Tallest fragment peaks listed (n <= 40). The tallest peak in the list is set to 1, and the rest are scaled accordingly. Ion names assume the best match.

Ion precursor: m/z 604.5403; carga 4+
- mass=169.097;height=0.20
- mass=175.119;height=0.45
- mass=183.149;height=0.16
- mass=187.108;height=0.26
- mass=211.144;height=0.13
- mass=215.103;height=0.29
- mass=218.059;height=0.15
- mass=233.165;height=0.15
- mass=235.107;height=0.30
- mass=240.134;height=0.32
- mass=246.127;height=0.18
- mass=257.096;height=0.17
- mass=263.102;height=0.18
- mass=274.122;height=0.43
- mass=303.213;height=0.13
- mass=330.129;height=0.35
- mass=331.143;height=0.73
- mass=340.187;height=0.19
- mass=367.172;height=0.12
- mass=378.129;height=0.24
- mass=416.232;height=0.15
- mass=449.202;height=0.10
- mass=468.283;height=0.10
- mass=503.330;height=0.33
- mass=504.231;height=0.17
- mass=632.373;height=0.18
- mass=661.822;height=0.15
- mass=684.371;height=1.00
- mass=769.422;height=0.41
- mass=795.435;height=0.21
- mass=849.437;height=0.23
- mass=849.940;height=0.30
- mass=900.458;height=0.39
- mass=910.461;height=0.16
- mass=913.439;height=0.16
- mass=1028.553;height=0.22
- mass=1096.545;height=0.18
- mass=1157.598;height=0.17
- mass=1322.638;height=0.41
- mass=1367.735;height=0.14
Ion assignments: 175.119 [y1] | 187.108 [a2] | 215.103 [b2] | 303.213 [y2] | 330.129 [b3] | 367.172 [internal TQH] | 378.129 [internal DDF] | 503.330 [y4] | 504.231 [internal TQHH] | 632.373 [y5] | 661.822 [y10 2+] | 795.435 [y6] | 910.461 [y7] | 913.439 [y14 2+] | 1096.545 [y8] | 1322.638 [y10]
Best match: VDDFITQHHPEWDYETVKR 99%
PTMs: none
Calculated monoisotopic mass: 2414.1291 Da
Precursor error: +1.2 ppm
Protein's organism: Leishmania tarentolae
Precursor neutral mass: 2414.132 Da
Stretches of unproven order: V1-D2, F4-I5, T6-H9, P10-E11, T16-V17
Apparently also in the isolation window: LC[Carbamidomethyl]GLPLEKSEAYFKR, 3+, precursor 604.32. Ions: 274.122 [b2] | 331.143 [b3] | 900.458 [y7] | 1028.553 [y8] | 1157.598 [y9] | 1367.735 [y11]

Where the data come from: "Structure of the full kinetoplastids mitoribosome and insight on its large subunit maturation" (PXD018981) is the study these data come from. Species in the dataset: Leishmania tarentolae and Trypanosoma cruzi cruzi. The peptides come from proteins digested with trypsin. Mass spectrometer: Q Exactive. Fragmentation method: HCD.